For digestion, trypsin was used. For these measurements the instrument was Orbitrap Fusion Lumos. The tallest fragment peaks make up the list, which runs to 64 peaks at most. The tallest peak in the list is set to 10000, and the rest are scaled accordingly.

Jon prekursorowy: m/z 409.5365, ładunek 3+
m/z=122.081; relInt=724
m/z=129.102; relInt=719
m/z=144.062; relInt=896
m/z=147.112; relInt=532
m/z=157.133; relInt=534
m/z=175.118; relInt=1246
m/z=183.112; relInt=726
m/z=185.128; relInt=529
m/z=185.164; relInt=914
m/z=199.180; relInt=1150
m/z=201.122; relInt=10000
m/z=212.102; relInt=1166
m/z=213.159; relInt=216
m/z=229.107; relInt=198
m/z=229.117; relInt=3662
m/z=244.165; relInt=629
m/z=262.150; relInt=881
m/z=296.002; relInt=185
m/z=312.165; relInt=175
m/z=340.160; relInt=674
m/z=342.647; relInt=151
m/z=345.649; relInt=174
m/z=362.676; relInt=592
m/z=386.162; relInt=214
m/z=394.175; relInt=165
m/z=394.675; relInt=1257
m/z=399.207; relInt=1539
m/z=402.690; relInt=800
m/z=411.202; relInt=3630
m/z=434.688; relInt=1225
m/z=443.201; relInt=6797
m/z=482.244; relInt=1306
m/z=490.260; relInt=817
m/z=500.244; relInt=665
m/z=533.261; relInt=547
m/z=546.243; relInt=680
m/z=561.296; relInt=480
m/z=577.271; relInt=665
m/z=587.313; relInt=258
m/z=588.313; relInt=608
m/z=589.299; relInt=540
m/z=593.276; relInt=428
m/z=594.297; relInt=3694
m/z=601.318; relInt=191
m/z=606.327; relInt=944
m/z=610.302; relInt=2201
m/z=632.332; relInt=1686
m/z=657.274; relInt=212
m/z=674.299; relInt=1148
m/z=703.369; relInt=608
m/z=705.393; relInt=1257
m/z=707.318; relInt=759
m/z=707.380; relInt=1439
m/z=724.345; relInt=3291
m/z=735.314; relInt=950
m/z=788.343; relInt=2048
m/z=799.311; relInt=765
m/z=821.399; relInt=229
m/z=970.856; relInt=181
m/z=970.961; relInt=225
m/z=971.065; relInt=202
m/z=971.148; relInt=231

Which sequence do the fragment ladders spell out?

Precursor at m/z 409.5365 and 3+, hence neutral mass 1225.588 Da.

In the y series, reading runs from the C-terminus and begins at water plus a proton (19.018):
y1 175.118: +156.100 = R
y2 262.150: +87.032 = S
y3 399.207: +137.057 = H
y4 546.243: +147.036 = M(+15.99)
y5 674.299: +128.056 = Q
y6 788.343: +114.044 = N
From the final y ion to the whole peptide (MH+): 438.25 = an unread stretch

What the steps support is [438.25]NQM[Oxidation]HSR; they leave the rest open.

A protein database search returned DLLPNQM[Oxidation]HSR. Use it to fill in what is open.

Gap 438.25 -> DLLP (438.248)
Its calculated mass is 1225.587 Da, and the precursor gives 1225.588.

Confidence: confident
Identified fragments: a2+ = 201.122 | y7++ = 443.201 | b2+ = 229.117 | y7-CH4SO++ = 411.202 | y6-CH4SO+ = 724.345 | y5-CH4SO+ = 610.302 | y6+ = 788.343 | y3+ = 399.207 | y4-CH4SO+ = 482.244 | y6++ = 394.675 | y1+ = 175.118 | y7-NH3++ = 434.688 | int PN = 212.102 | y5+ = 674.299 | y2+ = 262.150 | y4+ = 546.243 | int PNQ = 340.160 | y6-CH4SO++ = 362.676 | y7-CH4SO+ = 821.399 | y6-NH3++ = 386.162 | y5-NH3+ = 657.274